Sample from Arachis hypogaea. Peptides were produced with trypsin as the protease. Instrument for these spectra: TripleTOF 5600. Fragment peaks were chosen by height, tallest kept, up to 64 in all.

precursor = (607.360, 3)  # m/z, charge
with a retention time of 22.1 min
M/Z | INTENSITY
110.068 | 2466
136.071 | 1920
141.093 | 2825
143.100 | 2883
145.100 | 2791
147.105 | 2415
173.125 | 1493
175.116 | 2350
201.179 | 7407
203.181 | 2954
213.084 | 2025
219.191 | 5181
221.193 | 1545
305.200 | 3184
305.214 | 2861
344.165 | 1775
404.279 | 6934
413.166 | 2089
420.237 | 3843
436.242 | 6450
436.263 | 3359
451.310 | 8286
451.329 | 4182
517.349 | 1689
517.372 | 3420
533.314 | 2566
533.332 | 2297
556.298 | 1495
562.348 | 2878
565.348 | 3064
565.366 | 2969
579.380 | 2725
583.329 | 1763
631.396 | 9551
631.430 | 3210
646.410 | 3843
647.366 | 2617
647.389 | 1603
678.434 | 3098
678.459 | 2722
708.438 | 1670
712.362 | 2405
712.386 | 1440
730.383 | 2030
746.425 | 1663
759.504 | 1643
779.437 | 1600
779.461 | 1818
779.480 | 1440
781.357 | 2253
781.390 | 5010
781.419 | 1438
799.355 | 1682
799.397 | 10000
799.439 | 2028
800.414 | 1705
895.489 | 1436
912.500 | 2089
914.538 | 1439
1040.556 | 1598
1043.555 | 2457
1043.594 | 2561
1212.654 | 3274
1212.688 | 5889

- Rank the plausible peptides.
  [iTRAQ8plex]-VLNPN[Deamidated]AEVLNK[iTRAQ8plex]
Probability: 0.85
Other contenders: [iTRAQ8plex]-VLNPNAEVLNK[iTRAQ8plex] at M+1 0.05

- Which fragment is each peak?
  451.310: y1 | 565.366: y2 | 678.434: y3 | 404.279: b1 | 517.372: b2 | 631.396: b3 | 914.538: b6 | 1043.555: b7

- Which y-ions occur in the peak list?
  y1, y2 and y3.